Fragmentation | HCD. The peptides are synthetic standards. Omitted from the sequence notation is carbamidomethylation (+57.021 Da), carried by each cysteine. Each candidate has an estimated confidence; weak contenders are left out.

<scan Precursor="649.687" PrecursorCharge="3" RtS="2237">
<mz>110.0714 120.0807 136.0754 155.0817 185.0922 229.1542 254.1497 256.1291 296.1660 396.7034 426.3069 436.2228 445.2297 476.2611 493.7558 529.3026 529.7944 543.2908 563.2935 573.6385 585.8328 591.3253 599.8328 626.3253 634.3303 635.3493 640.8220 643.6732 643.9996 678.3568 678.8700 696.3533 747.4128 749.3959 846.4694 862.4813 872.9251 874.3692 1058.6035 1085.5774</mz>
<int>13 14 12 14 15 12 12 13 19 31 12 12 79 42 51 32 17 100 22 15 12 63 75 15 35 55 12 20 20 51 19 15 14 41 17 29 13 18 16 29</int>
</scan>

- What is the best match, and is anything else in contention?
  {"SPAPREGPPPVLASPAGHLP": "very high"}

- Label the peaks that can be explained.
  110.0714: imm(H), 155.0817: internal-GP, 185.0922: b2, 229.1542: y2, 256.1291: b3, 296.1660: y6 2+, 396.7034: b8 2+, 436.2228: b9-H2O 2+, 445.2297: b9 2+, 476.2611: internal-PAGHL, 493.7558: b10 2+, 543.2908: b11 2+, 591.3253: y6, 599.8328: b12 2+, 634.3303: internal-PREGPP, 635.3493: b13 2+, 678.3568: y7, 678.8700: b14 2+, 749.3959: y8, 846.4694: y17 2+, 862.4813: y9, 1058.6035: y11, 1085.5774: b11